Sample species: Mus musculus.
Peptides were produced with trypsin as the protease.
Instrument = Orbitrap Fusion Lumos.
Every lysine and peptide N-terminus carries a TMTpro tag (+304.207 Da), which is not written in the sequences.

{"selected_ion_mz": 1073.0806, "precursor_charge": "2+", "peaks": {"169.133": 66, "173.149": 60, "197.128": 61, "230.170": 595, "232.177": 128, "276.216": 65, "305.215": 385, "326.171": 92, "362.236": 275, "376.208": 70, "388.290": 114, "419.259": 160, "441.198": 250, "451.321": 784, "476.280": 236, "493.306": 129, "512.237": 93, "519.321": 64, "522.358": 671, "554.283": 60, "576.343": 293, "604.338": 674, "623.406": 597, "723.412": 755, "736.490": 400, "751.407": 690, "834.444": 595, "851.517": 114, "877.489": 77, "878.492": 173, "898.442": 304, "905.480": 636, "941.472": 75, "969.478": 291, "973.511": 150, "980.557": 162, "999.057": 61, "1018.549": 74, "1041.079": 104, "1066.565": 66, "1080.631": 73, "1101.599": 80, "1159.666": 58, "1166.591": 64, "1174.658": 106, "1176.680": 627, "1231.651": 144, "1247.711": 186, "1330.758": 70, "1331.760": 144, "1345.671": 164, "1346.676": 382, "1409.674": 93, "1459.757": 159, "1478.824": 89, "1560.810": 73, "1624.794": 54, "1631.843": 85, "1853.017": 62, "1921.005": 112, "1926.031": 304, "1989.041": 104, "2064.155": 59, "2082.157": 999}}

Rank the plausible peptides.
GGGQFM(+15.99)APVEDITAK
Estimated confidence: secure
Competing matches: none

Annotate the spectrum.
y1	451.32
y2	522.36
y3	623.41
y4	736.49
y5	851.52
y6	980.56
y8	1176.68
y9	1247.71
b1	362.24
b2	419.26
b3	476.28
b4	604.34
b5	751.41
b6	898.44
b7	969.48
b11	1409.67
y10-CH4SO	1330.76
b6-CH4SO	834.44
b7-CH4SO	905.48
b9-CH4SO	1101.60
b11-CH4SO	1345.67
a4	576.34
a5	723.41
prec-CH4SO^2	1041.08
int. PV-CO	169.13
int. PV	197.13
int. PVE	326.17
int. PVED	441.20
int. PVEDI	554.28
whole tag	305.22